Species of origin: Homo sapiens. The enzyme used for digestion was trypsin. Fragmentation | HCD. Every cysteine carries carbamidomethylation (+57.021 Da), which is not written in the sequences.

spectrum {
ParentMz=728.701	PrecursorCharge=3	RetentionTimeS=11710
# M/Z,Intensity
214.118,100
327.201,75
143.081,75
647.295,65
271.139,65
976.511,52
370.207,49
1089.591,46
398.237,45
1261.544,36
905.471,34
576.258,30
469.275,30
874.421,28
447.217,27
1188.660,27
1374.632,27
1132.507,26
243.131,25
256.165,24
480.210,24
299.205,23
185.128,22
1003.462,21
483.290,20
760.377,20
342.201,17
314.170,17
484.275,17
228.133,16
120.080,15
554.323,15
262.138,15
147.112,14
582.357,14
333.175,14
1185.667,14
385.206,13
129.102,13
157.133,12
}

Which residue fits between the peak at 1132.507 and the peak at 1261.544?
The interval measures 129.037 and matches glutamate (E), residue mass 129.043.

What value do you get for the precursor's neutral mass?
Applying (m/z − 1.00728) × 3 yields 2183.081 Da.

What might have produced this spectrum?
[Carbamyl]-VAIAALEVLEEENLAENADK (confidence 99%)

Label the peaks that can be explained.
147.112 (y1), 262.138 (y2), 333.175 (y3), 447.217 (y4), 576.258 (y5), 647.295 (y6), 760.377 (y7), 874.421 (y8), 1003.462 (y9), 1132.507 (y10), 1261.544 (y11), 1374.632 (y12), 143.081 (b1), 214.118 (b2), 327.201 (b3), 398.237 (b4), 469.275 (b5), 582.357 (b6), 129.102 (y1-H2O), 299.205 (a3), 157.133 (int AI-CO), 185.128 (int AI), 228.133 (int NL), 243.131 (int LE), 256.165 (int AIA), 314.170 (int ALE), 342.201 (int LEV), 385.206 (int AALE)

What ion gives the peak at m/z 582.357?
m/z 582.357 represents b6, namely the first 6 residues (VAIAAL), charge 1+.

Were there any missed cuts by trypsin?
Missed sites: 0.

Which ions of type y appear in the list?
y1, y2, y3, y4, y5, y6, y7, y8, y9, y10, y11 and y12.

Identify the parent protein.
Ornithine aminotransferase, mitochondrial (OAT, P04181), residues 332 to 351.